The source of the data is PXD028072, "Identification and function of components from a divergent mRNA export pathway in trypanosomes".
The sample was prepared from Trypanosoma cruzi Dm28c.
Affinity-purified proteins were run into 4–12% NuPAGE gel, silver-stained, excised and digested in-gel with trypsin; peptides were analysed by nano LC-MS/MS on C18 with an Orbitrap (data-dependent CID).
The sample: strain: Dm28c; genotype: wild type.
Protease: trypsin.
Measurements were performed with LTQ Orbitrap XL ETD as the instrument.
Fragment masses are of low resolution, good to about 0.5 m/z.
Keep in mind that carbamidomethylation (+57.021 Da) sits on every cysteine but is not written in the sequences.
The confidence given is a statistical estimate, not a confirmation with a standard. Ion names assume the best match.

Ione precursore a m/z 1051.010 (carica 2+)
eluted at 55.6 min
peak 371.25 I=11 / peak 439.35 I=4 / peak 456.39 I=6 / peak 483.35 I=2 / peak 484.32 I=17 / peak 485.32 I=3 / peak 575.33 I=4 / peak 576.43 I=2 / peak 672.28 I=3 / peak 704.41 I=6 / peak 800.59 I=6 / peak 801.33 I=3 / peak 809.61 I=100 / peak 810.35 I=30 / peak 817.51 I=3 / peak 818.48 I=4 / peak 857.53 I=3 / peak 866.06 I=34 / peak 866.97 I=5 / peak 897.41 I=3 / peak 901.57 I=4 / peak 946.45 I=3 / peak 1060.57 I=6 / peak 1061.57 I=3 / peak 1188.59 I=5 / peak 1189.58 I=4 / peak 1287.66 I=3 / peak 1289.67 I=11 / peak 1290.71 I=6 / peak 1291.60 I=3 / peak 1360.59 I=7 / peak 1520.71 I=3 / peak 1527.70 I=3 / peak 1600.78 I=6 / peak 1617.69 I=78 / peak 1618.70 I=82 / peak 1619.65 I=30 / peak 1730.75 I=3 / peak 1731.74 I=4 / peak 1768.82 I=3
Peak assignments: {"809.61": "y14 2+", "1618.70": "y14 isotope", "1617.69": "y14", "866.06": "y15 2+", "484.32": "b5", "1289.67": "y11", "371.25": "b4", "1360.59": "y12", "1060.57": "y9", "1600.78": "y14-NH3", "1290.71": "y11 isotope", "704.41": "y6", "456.39": "a5", "1188.59": "y10", "901.57": "y16 2+", "575.33": "y5", "1731.74": "y15 isotope", "1189.58": "y10 isotope", "485.32": "b5 isotope", "817.51": "y7", "1768.82": "b16", "946.45": "y8", "1520.71": "y13", "1061.57": "y9 isotope", "1730.75": "y15"}
Proposed peptide: ADIALPCATQNELELEDAK (prob. 99%)
Modified residues: only the fixed ones; Chemical formula: C88H145N23O34S; Theoretical neutral mass: 2100.0045 Da; Intensity explained: 80%; Cleavages seen: 13 of 18; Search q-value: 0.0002; From protein: glutamate dehydrogenase (NADP(+)) (TCDM_10134, V5AND5); Position in protein: 147-165; Protein's organism: Trypanosoma cruzi